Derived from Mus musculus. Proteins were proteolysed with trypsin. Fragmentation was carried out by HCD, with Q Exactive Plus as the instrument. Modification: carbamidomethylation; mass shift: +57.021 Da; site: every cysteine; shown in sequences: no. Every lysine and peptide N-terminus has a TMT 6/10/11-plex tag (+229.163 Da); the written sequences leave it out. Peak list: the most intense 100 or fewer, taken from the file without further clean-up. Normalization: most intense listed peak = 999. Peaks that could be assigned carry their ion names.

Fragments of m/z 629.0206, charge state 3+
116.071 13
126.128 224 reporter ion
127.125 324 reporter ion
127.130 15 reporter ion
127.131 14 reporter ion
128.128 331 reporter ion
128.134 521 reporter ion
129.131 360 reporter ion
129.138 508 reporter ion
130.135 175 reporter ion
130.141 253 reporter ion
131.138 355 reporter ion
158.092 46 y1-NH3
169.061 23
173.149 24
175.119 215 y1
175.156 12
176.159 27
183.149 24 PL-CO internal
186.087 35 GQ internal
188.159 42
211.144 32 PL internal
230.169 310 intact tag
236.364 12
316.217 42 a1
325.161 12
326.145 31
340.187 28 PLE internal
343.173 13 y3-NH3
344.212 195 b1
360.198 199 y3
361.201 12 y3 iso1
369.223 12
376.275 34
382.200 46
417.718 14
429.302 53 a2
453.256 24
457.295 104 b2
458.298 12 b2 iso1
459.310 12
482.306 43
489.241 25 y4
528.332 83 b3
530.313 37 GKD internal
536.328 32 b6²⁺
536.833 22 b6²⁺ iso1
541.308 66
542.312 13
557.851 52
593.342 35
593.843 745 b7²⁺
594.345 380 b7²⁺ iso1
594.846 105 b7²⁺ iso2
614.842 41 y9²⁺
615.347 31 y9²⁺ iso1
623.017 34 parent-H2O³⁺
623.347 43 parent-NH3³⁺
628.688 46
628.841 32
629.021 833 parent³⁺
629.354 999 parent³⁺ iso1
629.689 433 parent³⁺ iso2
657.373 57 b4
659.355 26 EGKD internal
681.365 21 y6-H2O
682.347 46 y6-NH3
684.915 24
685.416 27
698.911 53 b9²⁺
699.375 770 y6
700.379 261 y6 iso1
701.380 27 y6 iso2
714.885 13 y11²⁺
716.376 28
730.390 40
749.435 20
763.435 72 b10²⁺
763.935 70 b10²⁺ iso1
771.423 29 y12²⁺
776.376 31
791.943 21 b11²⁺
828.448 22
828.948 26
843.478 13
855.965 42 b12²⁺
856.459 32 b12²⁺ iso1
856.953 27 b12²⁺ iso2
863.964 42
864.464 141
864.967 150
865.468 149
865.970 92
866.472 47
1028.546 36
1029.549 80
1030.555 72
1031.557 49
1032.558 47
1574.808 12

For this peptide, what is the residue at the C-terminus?
Arginine, written R.

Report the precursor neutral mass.
By the relation M = (m/z − 1.00728) × 3, M is 1884.040 Da.

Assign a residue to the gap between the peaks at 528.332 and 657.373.
Difference 129.041, in line with glutamate (E) (residue mass 129.043).

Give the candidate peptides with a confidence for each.
NIAEGKDPLEGQR
How sure: 99%
Competing matches: none

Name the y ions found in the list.
y1, y3, y4, y6, y9, y11 and y12.

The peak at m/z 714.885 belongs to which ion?
Peak at m/z 714.885, assigned y11²⁺: the last 11 residues (AEGKDPLEGQR), charge 2+.